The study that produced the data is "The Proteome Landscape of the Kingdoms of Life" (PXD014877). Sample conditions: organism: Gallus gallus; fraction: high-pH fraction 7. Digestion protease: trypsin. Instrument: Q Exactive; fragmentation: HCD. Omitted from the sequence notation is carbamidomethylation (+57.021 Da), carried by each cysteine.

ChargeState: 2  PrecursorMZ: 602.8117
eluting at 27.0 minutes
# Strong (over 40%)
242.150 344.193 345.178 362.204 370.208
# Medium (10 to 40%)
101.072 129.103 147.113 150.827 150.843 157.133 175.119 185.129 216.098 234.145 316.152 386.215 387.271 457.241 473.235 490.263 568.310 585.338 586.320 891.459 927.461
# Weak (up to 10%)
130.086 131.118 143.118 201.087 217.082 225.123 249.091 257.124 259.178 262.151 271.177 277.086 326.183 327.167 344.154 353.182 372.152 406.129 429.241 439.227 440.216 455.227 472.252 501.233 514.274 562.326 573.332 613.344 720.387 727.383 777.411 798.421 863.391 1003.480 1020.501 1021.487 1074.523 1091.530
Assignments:
- y1, 147.113
- y5, 562.326
- y7, 720.387
- y8, 777.411
- y9, 891.459
- y10, 1020.501
- y11, 1091.530
- b2, 185.129
- y1-H2O, 129.103
- y1-NH3, 130.086
- y10-NH3, 1003.480
- y11-NH3, 1074.523
- a2, 157.133
- Imm-Q, 101.072
Proposed peptides:
  IAENGGTSQTVK 90%
Modifications: none
Chemical formula: C49H85N15O20
Monoisotopic mass: 1203.6095 Da
Mass error: -0.6 ppm
Matched intensity: 14%
Backbone bonds with an ion: 7 of 11
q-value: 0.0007
From protein: Ras-responsive element-binding protein 1 (RREB1, O57415)
Species: Gallus gallus
Neutral mass: 1203.609 Da